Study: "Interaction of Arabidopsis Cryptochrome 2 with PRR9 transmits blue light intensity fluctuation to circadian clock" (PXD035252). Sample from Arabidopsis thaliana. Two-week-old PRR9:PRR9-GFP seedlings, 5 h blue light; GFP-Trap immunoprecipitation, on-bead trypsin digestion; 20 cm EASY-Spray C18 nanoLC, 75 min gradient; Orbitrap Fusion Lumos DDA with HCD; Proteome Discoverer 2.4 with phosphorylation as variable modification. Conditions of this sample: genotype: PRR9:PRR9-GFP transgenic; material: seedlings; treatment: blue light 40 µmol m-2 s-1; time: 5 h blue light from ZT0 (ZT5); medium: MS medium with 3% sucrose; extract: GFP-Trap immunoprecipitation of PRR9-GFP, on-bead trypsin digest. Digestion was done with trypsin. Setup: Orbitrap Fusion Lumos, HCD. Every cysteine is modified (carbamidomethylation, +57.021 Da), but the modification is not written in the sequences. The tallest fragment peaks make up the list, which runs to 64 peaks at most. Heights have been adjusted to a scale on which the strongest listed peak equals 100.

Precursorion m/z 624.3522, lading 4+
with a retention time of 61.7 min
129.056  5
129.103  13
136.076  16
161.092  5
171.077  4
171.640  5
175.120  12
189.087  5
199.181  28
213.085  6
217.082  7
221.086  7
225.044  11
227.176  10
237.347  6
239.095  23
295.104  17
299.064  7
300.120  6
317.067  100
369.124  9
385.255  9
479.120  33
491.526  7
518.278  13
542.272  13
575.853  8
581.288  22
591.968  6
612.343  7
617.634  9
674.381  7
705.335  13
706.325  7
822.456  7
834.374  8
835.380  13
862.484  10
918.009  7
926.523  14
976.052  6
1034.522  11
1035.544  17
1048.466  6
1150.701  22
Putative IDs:
#1 LITSEVQDQTTKPIAGEGLKPIR - 0.90
Modified residues: none; Chemical formula: C109H188N30O36; Calculated monoisotopic mass: 2493.3803 Da; Precursor mass error: -0.2 ppm; Cleavages seen: 7 of 22; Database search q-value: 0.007; Taxon: Arabidopsis thaliana; Neutral mass: 2493.380 Da
What each peak is: 175.120 -> y(1); 199.181 -> a(2); 227.176 -> b(2); 385.255 -> y(3); 575.853 -> y(11)^2; 862.484 -> y(16)^2; 918.009 -> y(17)-NH3^2; 926.523 -> y(17)^2; 976.052 -> y(18)^2; 1150.701 -> y(11)